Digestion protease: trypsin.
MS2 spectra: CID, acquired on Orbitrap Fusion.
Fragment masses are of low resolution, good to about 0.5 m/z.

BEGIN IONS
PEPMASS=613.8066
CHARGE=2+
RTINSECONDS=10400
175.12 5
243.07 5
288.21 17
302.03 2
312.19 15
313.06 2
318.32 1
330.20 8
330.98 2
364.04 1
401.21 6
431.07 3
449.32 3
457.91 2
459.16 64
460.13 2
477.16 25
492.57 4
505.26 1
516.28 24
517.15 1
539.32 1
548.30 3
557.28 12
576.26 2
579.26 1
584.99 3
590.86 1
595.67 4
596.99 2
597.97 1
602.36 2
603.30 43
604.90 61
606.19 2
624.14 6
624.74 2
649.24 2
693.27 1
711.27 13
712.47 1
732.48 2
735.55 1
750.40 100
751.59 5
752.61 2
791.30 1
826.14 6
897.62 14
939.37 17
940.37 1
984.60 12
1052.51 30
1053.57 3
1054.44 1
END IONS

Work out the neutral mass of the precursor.
The neutral mass is 1225.599 Da, from (m/z − 1.00728) × 2.

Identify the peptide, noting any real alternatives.
(ac)-AESFFSDLLR (confidence 99%)

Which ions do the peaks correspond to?
y1 at 175.12, y2 at 288.21, y3 at 401.21, y4 at 516.28, y5 at 603.30, y6 at 750.40, y7 at 897.62, y8 at 984.60, y9(2+) at 557.28, b2 at 243.07, b3 at 330.20, b4 at 477.16, b5 at 624.14, b6 at 711.27, b8 at 939.37, b9 at 1052.51, y6-H2O at 732.48, y9-H2O(2+) at 548.30, b3-H2O at 312.19, b4-H2O at 459.16, precursor-H2O(2+) at 604.90, b4-H2O isotope at 460.13, y4 isotope at 517.15, y6 isotope at 751.59, b8 isotope at 940.37, b9 isotope at 1053.57

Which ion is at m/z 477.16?
m/z 477.16 corresponds to b4, i.e. the first 4 residues (AESF), charge 1+.

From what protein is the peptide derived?
Terminal uridylyltransferase (PAPYR_6564, A0ABQ8UF26), residues 2 to 11.